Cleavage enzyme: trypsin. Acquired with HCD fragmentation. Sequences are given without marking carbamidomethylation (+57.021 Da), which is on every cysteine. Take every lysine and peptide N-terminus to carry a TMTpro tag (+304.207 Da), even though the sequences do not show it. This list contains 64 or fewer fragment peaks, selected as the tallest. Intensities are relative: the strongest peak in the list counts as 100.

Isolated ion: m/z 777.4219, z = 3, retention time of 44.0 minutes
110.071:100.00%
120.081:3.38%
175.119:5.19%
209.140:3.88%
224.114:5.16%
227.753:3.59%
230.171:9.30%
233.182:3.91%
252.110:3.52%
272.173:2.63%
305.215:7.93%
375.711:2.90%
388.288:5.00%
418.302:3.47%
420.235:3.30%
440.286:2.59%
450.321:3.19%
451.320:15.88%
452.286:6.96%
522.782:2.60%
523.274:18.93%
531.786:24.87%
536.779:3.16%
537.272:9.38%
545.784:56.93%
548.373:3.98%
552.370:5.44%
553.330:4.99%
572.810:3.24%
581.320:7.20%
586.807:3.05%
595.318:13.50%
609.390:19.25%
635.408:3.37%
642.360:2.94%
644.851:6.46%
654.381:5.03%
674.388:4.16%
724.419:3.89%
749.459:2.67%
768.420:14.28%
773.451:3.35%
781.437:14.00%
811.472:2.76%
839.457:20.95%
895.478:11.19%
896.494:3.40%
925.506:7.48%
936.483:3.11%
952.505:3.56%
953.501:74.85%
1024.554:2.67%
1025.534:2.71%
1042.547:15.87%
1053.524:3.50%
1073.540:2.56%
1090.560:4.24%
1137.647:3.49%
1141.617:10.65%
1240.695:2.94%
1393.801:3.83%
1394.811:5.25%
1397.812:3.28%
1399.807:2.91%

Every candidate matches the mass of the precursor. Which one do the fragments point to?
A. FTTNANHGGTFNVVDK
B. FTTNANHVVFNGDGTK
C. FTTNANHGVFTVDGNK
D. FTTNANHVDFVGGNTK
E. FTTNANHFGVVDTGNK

FTTNANHVVFNGDGTK, labeled B. Series b and y, matched ions: 10 for A, 19 for B, 10 for C, 13 for D and 10 for E.

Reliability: 99%
Peak assignments: 451.320 (y1) | 552.370 (y2) | 609.390 (y3) | 724.419 (y4) | 781.437 (y5) | 895.478 (y6) | 1042.547 (y7) | 1141.617 (y8) | 1240.695 (y9) | 452.286 (b1) | 553.330 (b2) | 654.381 (b3) | 768.420 (b4) | 839.457 (b5) | 953.501 (b6) | 1090.560 (b7) | 545.784 (b7²⁺) | 595.318 (b8²⁺) | 644.851 (b9²⁺) | 936.483 (b6-NH3) | 1073.540 (b7-NH3) | 536.779 (b7-H2O²⁺) | 537.272 (b7-NH3²⁺) | 586.807 (b8-NH3²⁺) | 925.506 (a6) | 224.114 (internal NH-CO) | 252.110 (internal NH) | 110.071 (imm. H) | 120.081 (imm. F) | 305.215 (cleaved tag)